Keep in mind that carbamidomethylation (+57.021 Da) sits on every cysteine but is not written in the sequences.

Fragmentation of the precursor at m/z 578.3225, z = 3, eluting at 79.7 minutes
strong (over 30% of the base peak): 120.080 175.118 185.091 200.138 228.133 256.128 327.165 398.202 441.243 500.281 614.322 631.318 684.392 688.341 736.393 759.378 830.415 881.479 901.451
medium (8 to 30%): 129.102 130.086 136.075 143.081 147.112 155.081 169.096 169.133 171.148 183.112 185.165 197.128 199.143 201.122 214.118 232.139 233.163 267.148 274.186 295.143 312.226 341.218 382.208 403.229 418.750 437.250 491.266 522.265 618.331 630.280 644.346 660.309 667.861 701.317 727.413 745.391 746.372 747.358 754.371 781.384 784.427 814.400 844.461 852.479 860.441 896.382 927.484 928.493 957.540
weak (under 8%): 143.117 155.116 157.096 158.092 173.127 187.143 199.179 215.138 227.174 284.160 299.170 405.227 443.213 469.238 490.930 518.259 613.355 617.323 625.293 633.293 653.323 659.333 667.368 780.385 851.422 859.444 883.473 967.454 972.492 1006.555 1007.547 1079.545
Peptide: KIIEEAPAPGINPEVR 99%
Modified residues: none
Molecular formula: C77H129N21O24
Mass error: -3.6 ppm
Share of listed intensity explained: 20%
Backbone bonds with an ion: 10 of 15
Precursor neutral mass: 1731.946 Da
Order not fixed by the main ion series: K1-E5, P7-A8
Fragment matches:
y(1)-NH3: 158.09
b(3)-H2O(2+): 169.13
y(1): 175.12
y(2): 274.19
y(3): 403.23
y(8)(2+): 441.24
y(4): 500.28
b(5): 613.36
y(5): 614.32
b(6)-NH3: 667.37
b(6): 684.39
y(6): 727.41
y(7): 784.43
b(8): 852.48
y(8): 881.48
b(10): 1006.56

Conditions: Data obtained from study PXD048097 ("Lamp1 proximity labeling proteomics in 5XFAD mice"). Material from Mus musculus was analysed. Recorded for this sample: treatment: proximity labeling with Lamp1 bait. Protein cleavage by trypsin. These are HCD spectra acquired on Q Exactive.